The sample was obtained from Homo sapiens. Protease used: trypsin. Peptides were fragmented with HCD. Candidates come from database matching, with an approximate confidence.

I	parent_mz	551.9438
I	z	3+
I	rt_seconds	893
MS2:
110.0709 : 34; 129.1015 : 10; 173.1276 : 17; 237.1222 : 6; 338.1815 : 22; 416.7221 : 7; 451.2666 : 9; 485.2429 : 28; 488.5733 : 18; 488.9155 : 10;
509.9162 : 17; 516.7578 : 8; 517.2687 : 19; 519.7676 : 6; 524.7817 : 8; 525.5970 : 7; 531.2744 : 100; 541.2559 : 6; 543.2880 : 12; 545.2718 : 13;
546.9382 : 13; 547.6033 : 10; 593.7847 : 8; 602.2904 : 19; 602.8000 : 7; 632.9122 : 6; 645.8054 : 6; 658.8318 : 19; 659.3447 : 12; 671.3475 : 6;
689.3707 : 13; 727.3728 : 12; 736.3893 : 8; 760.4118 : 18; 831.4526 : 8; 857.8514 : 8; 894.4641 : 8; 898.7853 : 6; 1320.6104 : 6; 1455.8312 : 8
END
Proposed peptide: SLHINGGGSAAEQREK (0.90)
Formula: C67H112N24O25 | Precursor mass error: -8.1 ppm | Cleavages seen: 5 of 15 | From protein: Serine/threonine-protein kinase 10 (STK10, O94804) | Location: 824-839 | Stretches of unproven order: S1-L2, G7-K16
Peaks accounted for: 110.07 H immonium | 129.10 y1-H2O | 173.13 a2 | 338.18 b3 | 451.27 b4 | 485.24 y14(3+) | 516.76 y10(2+) | 543.29 y4-NH3 | 545.27 y11(2+) | 593.78 y12-NH3(2+) | 602.29 y12(2+) | 602.80 b13-H2O(2+) | 658.83 y13(2+) | 671.35 y5-H2O | 727.37 y14(2+)